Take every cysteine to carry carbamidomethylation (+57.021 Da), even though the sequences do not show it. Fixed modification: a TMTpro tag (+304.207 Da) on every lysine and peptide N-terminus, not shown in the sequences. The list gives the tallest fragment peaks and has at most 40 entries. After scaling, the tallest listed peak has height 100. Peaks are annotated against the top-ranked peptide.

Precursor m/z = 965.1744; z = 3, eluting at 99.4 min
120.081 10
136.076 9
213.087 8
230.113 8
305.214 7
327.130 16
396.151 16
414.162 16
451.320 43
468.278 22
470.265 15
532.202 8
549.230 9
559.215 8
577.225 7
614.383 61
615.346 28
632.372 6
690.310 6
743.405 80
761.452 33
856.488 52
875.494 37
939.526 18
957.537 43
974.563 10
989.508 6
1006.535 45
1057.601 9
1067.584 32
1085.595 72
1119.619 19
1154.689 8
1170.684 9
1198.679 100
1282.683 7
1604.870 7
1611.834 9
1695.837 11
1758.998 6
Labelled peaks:
* 120.081 = immonium F
* 136.076 = immonium Y
* 213.087 = int(PD)
* 230.113 = int(TQ)
* 305.214 = intact tag
* 327.130 = int(PDN)
* 414.162 = int(PDNS)
* 451.320 = y1+
* 468.278 = b1+
* 577.225 = int(PDNSY)
* 614.383 = y2+
* 615.346 = b2+
* 690.310 = int(PDNSYI)
* 743.405 = b3+
* 761.452 = y3+
* 856.488 = b4+
* 875.494 = y4+
* 939.526 = b5-H2O+
* 957.537 = b5+
* 989.508 = y5-NH3+
* 1006.535 = y5+
* 1057.601 = a6+
* 1067.584 = b6-H2O+
* 1085.595 = b6+
* 1119.619 = y6+
* 1170.684 = a7+
* 1198.679 = b7+
* 1282.683 = y7+
* 1611.834 = b11+
* 1695.837 = y11+
Plausible peptides:
1. YFQLTQLPDNSYIMNFYK, 0.99
Modifications: only the fixed ones
Matched intensity: 90%
Cleavages seen: 14 of 17
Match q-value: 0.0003
From protein: Dedicator of cytokinesis 10 (Dock10, A0ABK0KZN9)
Measured neutral mass: 2892.501 Da
Stretches of unproven order: P8-S11

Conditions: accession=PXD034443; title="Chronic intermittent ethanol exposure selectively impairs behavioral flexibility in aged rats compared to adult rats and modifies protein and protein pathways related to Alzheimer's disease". Sample source (organism): Rattus norvegicus. Conditions of this sample: material: hippocampus; time: young adult (8 weeks old at start); tmt mix: ethanol gavage and water gavage rats; fraction: 18. Peptides were generated by digestion with trypsin. Instrument: Q Exactive HF.